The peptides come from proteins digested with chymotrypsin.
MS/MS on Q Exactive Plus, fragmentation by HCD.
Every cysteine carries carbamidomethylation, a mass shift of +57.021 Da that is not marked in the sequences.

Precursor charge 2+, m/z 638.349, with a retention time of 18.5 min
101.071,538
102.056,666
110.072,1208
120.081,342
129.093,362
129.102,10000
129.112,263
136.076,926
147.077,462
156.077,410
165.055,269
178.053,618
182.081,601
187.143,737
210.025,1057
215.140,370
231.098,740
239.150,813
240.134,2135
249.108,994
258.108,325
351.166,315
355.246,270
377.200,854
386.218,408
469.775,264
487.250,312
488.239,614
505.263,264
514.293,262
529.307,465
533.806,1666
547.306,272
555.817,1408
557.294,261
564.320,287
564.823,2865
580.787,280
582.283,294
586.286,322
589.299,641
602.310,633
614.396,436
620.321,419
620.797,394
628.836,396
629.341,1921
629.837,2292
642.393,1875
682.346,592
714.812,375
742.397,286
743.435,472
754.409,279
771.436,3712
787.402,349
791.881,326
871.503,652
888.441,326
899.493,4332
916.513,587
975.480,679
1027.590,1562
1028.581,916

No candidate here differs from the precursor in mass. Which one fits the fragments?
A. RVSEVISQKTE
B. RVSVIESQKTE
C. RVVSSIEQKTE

Option C. A count of matched b and y ions gives 9 for A, 9 for B and 12 for C.

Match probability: 0.99
Ion assignments:
101.071 → imm. Q
102.056 → imm. E
129.112 → a_1
231.098 → y_2-H2O
239.150 → b_2-NH3
249.108 → y_2
258.108 → int. EQ
355.246 → b_3
377.200 → y_3
386.218 → b_7++
487.250 → y_4-H2O
488.239 → y_4-NH3
505.263 → y_4
514.293 → b_9++
529.307 → b_5
555.817 → b_10-H2O++
564.823 → b_10++
614.396 → a_6
629.341 → precursor-H2O++
629.837 → precursor-NH3++
642.393 → b_6
754.409 → b_7-NH3
771.436 → b_7
871.503 → a_8
899.493 → b_8
1027.590 → b_9